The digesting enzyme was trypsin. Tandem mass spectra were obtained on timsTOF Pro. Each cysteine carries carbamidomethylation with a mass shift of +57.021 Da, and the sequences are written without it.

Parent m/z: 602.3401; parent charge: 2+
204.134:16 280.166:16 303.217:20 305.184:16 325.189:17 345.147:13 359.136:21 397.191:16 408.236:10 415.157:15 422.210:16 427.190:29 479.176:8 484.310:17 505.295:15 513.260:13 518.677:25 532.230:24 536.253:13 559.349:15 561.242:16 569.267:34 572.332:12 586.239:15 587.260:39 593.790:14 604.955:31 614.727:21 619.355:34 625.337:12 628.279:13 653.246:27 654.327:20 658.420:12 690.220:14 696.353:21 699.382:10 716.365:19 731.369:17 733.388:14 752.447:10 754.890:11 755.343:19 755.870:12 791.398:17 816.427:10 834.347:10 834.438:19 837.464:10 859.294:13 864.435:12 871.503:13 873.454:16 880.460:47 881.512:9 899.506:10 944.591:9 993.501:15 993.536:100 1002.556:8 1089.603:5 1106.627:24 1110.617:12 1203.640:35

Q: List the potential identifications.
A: PILFNNTVTGK
Certainty: almost certain, 99%
Runners-up: none in contention

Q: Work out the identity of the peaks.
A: 204.134: y2, 305.184: y3, 505.295: y5, 619.355: y6, 699.382: b6, 716.365: y7-17, 733.388: y7, 871.503: a8, 880.460: y8, 899.506: b8, 993.536: y9, 1089.603: y10-17, 1106.627: y10

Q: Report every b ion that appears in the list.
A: b6 and b8.